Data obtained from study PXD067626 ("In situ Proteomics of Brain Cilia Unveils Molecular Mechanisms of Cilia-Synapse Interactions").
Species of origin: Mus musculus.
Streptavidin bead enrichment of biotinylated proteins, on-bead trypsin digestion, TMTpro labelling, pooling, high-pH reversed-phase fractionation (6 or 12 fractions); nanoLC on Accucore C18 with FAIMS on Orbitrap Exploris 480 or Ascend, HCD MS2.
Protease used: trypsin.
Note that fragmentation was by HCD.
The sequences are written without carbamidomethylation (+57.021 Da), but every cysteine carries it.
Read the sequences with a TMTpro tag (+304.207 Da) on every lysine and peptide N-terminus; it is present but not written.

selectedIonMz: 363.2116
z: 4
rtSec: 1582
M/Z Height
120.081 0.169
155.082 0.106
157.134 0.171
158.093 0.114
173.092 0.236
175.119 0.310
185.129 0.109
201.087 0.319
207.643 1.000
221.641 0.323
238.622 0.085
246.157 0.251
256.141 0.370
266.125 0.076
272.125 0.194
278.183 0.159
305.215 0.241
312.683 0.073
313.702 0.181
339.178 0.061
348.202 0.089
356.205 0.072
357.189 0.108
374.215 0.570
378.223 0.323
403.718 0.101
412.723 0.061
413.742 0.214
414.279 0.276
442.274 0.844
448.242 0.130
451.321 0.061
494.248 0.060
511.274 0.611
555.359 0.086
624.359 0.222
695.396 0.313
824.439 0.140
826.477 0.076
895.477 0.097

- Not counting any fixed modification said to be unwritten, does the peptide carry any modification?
  No, none.

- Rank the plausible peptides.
  * HLAEALHQAR | 99%

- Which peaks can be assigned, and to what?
  y1 175.12, y2 246.16, y3 374.22, y4 511.27, y4++ 256.14, y5 624.36, y5++ 312.68, y6 695.40, y6++ 348.20, y7 824.44, y7++ 412.72, y8 895.48, y8++ 448.24, b1 442.27, b1++ 221.64, b2 555.36, b2++ 278.18, b3++ 313.70, b4++ 378.22, b5 826.48, b5++ 413.74, y1-NH3 158.09, y3-H2O 356.21, y3-NH3 357.19, y4-NH3 494.25, y7-H2O++ 403.72, a1 414.28, internal LA-CO 157.13, internal AE-CO 173.09, internal LA 185.13, internal AE 201.09, internal HQ 266.13, internal AEA 272.13, tag ion 305.22

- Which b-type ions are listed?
  b1, b2, b3, b4 and b5.